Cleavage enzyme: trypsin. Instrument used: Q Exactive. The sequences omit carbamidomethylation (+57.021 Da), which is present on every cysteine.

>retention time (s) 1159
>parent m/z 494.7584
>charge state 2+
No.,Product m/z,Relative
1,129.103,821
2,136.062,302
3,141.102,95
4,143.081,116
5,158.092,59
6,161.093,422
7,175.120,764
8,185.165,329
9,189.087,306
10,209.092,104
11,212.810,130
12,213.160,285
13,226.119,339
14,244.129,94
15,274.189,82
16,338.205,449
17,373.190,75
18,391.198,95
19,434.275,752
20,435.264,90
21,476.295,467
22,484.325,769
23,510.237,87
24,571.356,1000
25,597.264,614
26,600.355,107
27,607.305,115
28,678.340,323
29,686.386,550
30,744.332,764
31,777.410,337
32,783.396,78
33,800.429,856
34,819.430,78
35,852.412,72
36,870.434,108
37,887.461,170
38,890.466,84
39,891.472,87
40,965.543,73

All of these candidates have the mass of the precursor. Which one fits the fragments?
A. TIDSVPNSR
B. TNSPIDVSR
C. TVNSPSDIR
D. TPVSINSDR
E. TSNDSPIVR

TSNDSPIVR, listed as E. Per candidate, the matched b and y ions number 2 for A, 3 for B, 2 for C, 2 for D and 8 for E.

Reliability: 0.99
Annotated peaks:
175.120,y1+
274.189,y2+
484.325,y4+
571.356,y5+
686.386,y6+
800.429,y7+
887.461,y8+
189.087,b2+
158.092,y1-NH3+
783.396,y7-NH3+
870.434,y8-NH3+
161.093,a2+
185.165,int. IV-CO
213.160,int. IV